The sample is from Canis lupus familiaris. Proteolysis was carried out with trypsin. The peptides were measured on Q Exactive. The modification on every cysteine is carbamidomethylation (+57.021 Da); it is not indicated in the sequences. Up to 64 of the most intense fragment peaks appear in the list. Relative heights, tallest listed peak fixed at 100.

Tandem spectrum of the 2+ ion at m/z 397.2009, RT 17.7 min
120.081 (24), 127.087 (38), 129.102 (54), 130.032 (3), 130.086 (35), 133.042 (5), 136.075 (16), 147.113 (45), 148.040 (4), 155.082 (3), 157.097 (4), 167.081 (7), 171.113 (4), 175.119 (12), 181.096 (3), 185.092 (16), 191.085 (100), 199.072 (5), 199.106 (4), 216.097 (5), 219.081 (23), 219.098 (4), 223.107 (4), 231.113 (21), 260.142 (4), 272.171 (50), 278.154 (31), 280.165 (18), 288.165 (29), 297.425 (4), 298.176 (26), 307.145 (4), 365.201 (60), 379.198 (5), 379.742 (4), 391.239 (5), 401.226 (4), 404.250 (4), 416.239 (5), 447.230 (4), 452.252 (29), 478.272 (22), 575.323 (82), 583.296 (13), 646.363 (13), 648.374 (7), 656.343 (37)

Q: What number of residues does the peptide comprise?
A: It has 7 residues.

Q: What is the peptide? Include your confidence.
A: M[Oxidation]APSIMK, high, 99%

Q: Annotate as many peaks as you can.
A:
  191.085 a2
  575.323 y5
  365.201 precursor-CH4SO++
  129.102 y1-H2O
  147.113 y1
  130.086 y1-NH3
  278.154 y2
  452.252 b5-CH4SO
  288.165 y5++
  298.176 PSI internal
  219.081 b2
  478.272 y4
  280.165 PSI-H2O internal
  185.092 PS internal
  583.296 b6-CH4SO
  646.363 y6
  167.081 PS-H2O internal
  391.239 y3
  260.142 y2-H2O
  157.097 PS-CO internal
  155.082 b2-CH4SO